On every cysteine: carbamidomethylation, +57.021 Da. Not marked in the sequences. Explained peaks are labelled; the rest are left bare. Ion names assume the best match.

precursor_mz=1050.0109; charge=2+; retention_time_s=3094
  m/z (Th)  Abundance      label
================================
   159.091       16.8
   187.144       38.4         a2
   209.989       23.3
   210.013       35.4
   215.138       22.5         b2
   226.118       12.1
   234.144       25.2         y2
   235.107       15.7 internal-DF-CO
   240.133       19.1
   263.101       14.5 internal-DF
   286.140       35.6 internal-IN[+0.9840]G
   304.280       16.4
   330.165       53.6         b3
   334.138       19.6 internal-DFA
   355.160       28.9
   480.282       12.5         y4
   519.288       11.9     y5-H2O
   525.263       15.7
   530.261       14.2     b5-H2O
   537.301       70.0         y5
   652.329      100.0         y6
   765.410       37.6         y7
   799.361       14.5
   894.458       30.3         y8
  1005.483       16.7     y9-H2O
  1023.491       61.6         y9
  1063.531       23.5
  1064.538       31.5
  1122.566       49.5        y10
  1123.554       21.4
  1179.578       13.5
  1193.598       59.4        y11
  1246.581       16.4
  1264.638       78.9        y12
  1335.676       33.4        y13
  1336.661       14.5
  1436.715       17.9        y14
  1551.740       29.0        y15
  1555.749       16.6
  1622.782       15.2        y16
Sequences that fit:
1) TLDFADTAAAVEEIN[+0.9840]GFVSK	very high
Modified residues: deamidation on N15; Formula: C93H143N21O34; Monoisotopic mass: 2098.0106 Da; Bond coverage: 16 of 19; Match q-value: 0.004; Source protein: Serpin (Serine proteinase inhibitor) superfamily protein (TGGT1_246130, S7V152); Position in protein: 141-160; Taxon: Toxoplasma gondii; Order taken from the database: T1-L2, F17-V18, S19-K20

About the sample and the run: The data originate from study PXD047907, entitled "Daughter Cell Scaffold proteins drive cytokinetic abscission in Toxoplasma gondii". The sample was sourced from Toxoplasma gondii GT1. Enzyme: trypsin. Spectra were acquired on Q Exactive.